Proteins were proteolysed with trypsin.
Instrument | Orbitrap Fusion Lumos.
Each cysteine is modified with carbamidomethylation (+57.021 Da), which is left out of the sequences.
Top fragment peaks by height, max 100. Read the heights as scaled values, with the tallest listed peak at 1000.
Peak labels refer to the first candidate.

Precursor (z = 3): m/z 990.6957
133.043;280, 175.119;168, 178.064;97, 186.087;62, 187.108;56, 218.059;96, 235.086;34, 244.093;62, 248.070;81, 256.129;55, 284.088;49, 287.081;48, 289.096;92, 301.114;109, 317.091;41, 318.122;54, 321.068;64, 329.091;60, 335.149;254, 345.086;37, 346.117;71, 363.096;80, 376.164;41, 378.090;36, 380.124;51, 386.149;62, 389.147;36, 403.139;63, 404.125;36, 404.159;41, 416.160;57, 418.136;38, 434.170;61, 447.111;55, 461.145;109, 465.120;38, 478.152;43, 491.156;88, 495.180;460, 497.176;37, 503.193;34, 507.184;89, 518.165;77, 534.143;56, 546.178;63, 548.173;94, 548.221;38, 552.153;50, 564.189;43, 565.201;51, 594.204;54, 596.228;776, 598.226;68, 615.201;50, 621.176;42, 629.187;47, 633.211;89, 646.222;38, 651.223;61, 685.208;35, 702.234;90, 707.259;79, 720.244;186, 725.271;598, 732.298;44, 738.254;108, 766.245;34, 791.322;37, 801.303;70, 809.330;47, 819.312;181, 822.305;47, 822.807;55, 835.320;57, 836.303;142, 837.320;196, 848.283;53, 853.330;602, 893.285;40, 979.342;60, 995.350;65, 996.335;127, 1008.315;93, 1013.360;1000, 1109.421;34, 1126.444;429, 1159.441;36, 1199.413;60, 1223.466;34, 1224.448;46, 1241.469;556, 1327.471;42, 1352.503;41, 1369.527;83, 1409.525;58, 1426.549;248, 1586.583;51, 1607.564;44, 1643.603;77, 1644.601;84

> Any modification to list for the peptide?
No, none to report.

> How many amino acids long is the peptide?
Length: 25 residues.

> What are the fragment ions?
y1 +R: 175.119
y2 +C: 335.149
y3 +C: 495.180
y4 +T: 596.228
y5 +E: 725.271
y6 +Q: 853.330
y7 +C: 1013.360
y7^2+: 507.184
y8 +L: 1126.444
y9 +D: 1241.469
y10 +Q: 1369.527
y11 +G: 1426.549
y12 +C: 1586.583
y13 +G: 1643.603
y13^2+: 822.305
b2 +VS: 187.108
b4 +SC: 434.170
b5 +C: 594.204
b6 +G: 651.223
b7 +S: 738.254
b8 +V: 837.320
b11 +CSD: 1199.413
b12 +Q: 1327.471
y2-NH3: 318.122
y3-NH3: 478.152
y5-H2O: 707.259
y6-H2O: 835.320
y6-NH3: 836.303
y7-H2O: 995.350
y7-NH3: 996.335
y8-NH3: 1109.421
y9-H2O: 1223.466
y9-NH3: 1224.448
y10-NH3: 1352.503
y11-NH3: 1409.525
b3-H2O: 256.129
b4-H2O: 416.160
b6-H2O: 633.211
b7-H2O: 720.244
b8-H2O: 819.312
b9-H2O: 979.342
a8: 809.330
int(QG): 186.087
int(CG): 218.059
int(DQ): 244.093
int(SC): 248.070
int(CQ): 289.096
int(DQG): 301.114
int(CC): 321.068
int(CSD-H2O): 345.086
int(QGC): 346.117
int(CSD): 363.096
int(CCG): 378.090
int(DLC): 389.147
int(QGCG): 403.139
int(CGSV): 404.159
int(CQE): 418.136
int(DQGC): 461.145
int(SCCG): 465.120
int(CSDQ): 491.156
C(cam) immonium: 133.043
y13^2+ M+1: 822.807
y13 M+1: 1644.601

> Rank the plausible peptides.
VSSCCGSVCSDQGCGQDLCQETCCR (firm, 99%)

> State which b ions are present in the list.
b2, b4, b5, b6, b7, b8, b11 and b12.

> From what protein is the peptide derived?
Keratin-associated protein 4-9 (KRTAP4-9, Q9BYQ8), residues 2 to 26.